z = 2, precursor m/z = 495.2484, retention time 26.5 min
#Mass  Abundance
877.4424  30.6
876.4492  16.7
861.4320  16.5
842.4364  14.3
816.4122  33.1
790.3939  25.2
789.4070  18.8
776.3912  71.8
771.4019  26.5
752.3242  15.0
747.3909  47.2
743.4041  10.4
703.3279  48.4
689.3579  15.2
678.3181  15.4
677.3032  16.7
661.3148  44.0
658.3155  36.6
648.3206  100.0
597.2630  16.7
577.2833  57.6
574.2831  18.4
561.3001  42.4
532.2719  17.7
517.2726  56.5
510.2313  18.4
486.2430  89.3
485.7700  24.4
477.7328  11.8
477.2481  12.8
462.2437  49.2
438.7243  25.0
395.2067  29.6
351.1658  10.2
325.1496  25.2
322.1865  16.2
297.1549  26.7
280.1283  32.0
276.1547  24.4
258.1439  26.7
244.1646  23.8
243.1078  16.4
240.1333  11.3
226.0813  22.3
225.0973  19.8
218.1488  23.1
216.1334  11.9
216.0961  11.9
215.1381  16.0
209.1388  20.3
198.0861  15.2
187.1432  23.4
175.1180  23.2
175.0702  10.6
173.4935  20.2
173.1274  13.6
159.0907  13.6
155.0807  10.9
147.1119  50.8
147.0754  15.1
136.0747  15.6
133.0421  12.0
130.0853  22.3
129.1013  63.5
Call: QNVADSVEK, high
Modified residues: none
Chemical formula: C40H68N12O17
Calculated monoisotopic mass: 988.4825 Da
Matched intensity: 38%
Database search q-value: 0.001
From protein: Phosphatidylinositol 3,4,5-trisphosphate-dependent Rac exchanger 1 protein (Prex1, Q69ZK0)
Protein positions: 76-84
Taxon: Mus musculus
Fragment assignments: {"y1+": 147.1119, "y2+": 276.1547, "y5+": 577.2833, "y6+": 648.3206, "y7+": 747.3909, "y8+": 861.4320, "b2+": 243.1078, "y1-H2O+": 129.1013, "y1-NH3+": 130.0853, "y2-H2O+": 258.1439, "b2-H2O+": 225.0973, "b2-NH3+": 226.0813, "b3-NH3+": 325.1496, "b4-H2O+": 395.2067, "b5-H2O+": 510.2313, "b6-H2O+": 597.2630, "parent-H2O++": 486.2430}

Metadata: Organism(s): Mus musculus. Digestion was done with trypsin. The measurements used Orbitrap Fusion Lumos as the mass spectrometer and HCD for fragmentation.